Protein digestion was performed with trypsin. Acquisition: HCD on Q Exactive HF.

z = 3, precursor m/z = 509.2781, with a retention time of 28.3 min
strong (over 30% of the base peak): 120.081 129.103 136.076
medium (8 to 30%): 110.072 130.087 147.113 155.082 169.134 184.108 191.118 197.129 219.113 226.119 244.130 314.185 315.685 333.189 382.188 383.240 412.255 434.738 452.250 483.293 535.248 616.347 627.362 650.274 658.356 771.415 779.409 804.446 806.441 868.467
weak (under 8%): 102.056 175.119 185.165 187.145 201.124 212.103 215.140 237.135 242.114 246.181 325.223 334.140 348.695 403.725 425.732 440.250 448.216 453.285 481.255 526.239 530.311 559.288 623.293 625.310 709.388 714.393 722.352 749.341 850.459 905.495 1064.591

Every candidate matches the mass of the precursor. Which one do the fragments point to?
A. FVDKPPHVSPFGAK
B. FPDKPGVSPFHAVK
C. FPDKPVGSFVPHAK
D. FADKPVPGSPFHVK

Result: D, FADKPVPGSPFHVK.

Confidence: 99%
Fragment matches:
110.072	immonium H
120.081	immonium F
129.103	y1-H2O
130.087	y1-NH3
147.113	y1
155.082	internal PG
169.134	internal PV-CO
191.118	a2
197.129	internal PV
219.113	b2
237.135	internal HV
242.114	internal PGS
244.130	internal DK
246.181	y2
314.185	y5++
325.223	internal KPV
334.140	b3
348.695	y6-H2O++
382.188	internal PFH
383.240	y3
425.732	y8-H2O++
434.738	y8++
440.250	internal DKPV
481.255	internal PFHV
530.311	y4
559.288	b5
623.293	internal PGSPFH
627.362	y5
658.356	b6
714.393	y6
771.415	y7
850.459	y8-H2O
868.467	y8
1064.591	y10
Looks chimeric with: KGPGLYYVDSDGTR, 3+, precursor 509.92. Ions: y1 175.119, y3 333.189, y4 448.216, b5 453.285, y5 535.248, b6 616.347, y6 650.274, y7 749.341, b7 779.409